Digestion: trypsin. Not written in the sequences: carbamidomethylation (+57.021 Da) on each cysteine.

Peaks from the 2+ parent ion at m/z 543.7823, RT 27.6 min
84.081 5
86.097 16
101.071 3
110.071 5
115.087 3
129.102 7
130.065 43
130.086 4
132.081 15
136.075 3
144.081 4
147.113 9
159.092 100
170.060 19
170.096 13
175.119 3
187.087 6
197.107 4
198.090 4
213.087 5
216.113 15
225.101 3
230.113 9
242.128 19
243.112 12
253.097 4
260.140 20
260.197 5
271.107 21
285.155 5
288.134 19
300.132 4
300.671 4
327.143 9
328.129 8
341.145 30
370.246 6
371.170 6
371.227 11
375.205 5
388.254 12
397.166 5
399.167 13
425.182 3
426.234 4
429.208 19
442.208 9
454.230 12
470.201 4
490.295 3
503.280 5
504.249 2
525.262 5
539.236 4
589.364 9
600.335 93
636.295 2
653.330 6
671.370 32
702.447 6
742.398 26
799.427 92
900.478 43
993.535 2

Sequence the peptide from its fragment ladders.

Precursor record: m/z 543.7823 | charge 2+ | neutral mass 1085.550 Da.

For the y series, read from the C-terminus and start from water plus a proton (19.018):
y1 147.113: +128.095 = K
y2 260.197: +113.084 = L/I
y3 388.254: +128.057 = Q
y4 503.280: +115.026 = D
y5 600.335: +97.055 = P
y6 671.370: +71.035 = A
y(n) 799.427: +128.057 = a gap (could be Q, or A + G, in either order)
y(n) 900.478: +101.051 = T
Between the last y ion and the whole peptide (MH+): 186.08 = W

So far the sequence reads WT(128.057 Da)APDQLK, with masses in place of the unread parts. L is written for L/I.

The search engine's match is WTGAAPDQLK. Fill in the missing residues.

The gap of 128.057 is GA, calculated 128.059.
Whole peptide: calculated 1085.551 Da, measured 1085.550.

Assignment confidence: near certain, 99%
Marked peaks: y1 147.113 | y2 260.197 | y3 388.254 | y4 503.280 | y5 600.335 | y5^2 300.671 | y6 671.370 | y8 799.427 | y9 900.478 | b2 288.134 | y1-H2O 129.102 | y1-NH3 130.086 | y3-H2O 370.246 | y3-NH3 371.227 | b3-H2O 327.143 | a2 260.140 | internal PD 213.087 | internal TGA 230.113 | internal PDQ 341.145 | internal PDQL 454.230 | immonium K-NH3 84.081 | immonium L/I 86.097 | immonium Q 101.071 | immonium W 159.092